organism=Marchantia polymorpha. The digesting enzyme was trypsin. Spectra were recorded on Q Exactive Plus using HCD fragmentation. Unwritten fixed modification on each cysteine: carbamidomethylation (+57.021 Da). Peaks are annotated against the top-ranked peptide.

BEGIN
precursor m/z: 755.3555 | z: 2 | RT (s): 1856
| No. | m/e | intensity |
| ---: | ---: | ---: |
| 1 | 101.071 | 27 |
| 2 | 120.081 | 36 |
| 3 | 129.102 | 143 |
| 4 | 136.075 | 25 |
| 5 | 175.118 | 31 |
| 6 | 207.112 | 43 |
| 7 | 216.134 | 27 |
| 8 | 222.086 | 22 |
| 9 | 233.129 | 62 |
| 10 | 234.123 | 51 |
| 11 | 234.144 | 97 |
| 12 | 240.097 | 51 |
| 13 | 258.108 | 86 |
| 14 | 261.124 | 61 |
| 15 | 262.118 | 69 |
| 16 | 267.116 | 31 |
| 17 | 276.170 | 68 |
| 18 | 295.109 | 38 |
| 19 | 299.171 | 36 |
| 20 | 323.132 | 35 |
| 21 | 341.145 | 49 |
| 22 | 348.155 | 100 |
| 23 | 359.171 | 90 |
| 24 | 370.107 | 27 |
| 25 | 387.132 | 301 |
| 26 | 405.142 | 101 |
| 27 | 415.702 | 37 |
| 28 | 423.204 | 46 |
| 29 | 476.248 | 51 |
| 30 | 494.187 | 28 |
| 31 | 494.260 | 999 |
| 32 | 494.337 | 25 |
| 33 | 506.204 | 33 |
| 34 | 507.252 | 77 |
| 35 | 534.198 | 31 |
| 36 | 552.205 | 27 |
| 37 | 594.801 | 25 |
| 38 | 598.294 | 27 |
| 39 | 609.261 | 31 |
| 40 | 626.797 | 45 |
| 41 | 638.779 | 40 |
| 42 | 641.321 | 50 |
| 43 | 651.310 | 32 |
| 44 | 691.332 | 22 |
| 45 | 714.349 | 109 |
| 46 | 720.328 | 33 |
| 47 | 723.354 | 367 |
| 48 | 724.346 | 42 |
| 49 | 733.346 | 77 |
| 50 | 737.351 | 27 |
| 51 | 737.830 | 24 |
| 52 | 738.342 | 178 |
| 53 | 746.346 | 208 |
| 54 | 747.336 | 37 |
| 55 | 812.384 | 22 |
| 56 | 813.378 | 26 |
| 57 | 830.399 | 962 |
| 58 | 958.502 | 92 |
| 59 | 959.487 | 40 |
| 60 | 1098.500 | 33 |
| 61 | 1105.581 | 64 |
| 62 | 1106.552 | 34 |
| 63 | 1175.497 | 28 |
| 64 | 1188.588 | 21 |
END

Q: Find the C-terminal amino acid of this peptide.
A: Arginine (R).

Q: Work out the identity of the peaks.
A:
830.399: y(8)
723.354: parent-CH4SO^2
387.132: b(3)-H2O
746.346: parent-H2O^2
405.142: b(3)
958.502: y(9)
258.108: b(2)
733.346: y(7)
507.252: y(5)
240.097: b(2)-H2O
341.145: b(3)-CH4SO
423.204: int(M[+15.9949]FK)
626.797: y(11)^2
415.702: y(8)^2
120.081: immonium F
175.118: y(1)
534.198: b(4)-H2O
552.205: b(4)
101.071: immonium Q
813.378: y(8)-NH3
594.801: y(11)-CH4SO^2
812.384: y(8)-H2O

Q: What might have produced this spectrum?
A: EQM[+15.9949]FKPPEGTSSR
How sure: 99%

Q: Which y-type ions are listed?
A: y1, y5, y7, y8, y9 and y11.